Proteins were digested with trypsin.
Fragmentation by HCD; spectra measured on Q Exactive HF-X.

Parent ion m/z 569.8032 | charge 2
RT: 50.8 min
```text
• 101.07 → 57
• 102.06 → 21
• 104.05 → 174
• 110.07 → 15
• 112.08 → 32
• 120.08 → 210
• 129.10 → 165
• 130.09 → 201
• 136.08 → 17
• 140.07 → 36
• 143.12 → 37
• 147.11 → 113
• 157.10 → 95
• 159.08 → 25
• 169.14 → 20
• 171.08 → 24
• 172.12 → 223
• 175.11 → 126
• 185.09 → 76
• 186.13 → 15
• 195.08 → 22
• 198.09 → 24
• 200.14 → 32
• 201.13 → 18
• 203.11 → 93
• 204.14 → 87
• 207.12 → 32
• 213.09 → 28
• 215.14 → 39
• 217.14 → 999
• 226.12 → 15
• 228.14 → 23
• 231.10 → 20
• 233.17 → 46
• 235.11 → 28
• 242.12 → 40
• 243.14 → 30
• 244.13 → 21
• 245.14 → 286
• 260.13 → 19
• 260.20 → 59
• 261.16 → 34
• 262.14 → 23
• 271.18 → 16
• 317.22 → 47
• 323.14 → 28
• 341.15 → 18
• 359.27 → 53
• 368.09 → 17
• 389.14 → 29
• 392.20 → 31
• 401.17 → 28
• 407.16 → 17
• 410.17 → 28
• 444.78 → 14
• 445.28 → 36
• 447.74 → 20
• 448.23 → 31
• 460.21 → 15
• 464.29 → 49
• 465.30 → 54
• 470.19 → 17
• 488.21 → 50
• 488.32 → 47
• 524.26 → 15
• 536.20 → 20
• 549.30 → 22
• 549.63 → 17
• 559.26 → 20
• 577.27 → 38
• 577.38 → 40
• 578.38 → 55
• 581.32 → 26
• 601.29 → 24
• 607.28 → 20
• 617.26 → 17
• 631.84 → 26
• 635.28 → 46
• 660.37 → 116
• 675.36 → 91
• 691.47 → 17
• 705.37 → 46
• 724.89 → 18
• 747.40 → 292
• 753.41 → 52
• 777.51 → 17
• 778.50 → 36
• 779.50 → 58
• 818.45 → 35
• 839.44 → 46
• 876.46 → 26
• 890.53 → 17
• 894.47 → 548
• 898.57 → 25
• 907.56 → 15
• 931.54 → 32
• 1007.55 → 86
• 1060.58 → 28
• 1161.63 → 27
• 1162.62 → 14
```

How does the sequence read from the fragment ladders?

Precursor (2+) at m/z 569.8032: neutral mass 1137.592 Da.

y series (read from the C-terminus; start 19.018, water plus a proton):
y1 147.11: +128.09 = K
y2 260.20: +113.09 = L/I
y3 359.27: +99.07 = V
y4 488.32: +129.05 = E
y6 660.37: +172.05 = a gap that fits D + G (order open)
y7 747.40: +87.03 = S
y8 894.47: +147.07 = F
y9 1007.55: +113.08 = L/I
Delta mass, final y ion to intact peptide (MH+): 131.05 = M

b series, N-terminal residue first, counted from a proton (1.007):
b2 245.14: +244.13 = a gap that fits F + P, or L/I + M (order open)
b3 392.20: +147.06 = F

The steps fix MLFS<172.05>EVLK, where a mass stands for residues that they leave open. L stands for leucine or isoleucine, which have the same mass.

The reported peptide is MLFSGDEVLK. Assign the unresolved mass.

172.05 = GD (calculated 172.048)
The whole peptide comes to 1137.574 Da, against 1137.592 measured.

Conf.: 99%
Annotation:
a(2): 217.14
y(8): 894.47
y(7): 747.40
b(2): 245.14
imm. F: 120.08
y(1)-NH3: 130.09
imm. M: 104.05
y(1)-H2O: 129.10
y(6): 660.37
y(1): 147.11
y(9): 1007.55
y(2): 260.20
y(3): 359.27
y(4): 488.32
LF-CO internal: 233.17
LF internal: 261.16
FS-CO internal: 207.12
b(3): 392.20
SGDE internal: 389.14
FS internal: 235.11
GDEV internal: 401.17
y(8)-H2O: 876.46
imm. E: 102.06
y(8) 2+: 447.74
FSGD internal: 407.16
Probably co-isolated: TTGVSTTELLKEWDK (3+, m/z 569.97): b(2) 203.11, b(3) 260.13, y(2) 262.14, y(3) 448.23, y(4) 577.27, y(5) 705.37, y(6) 818.45, y(7) 931.54, y(8) 1060.58, y(9) 1161.63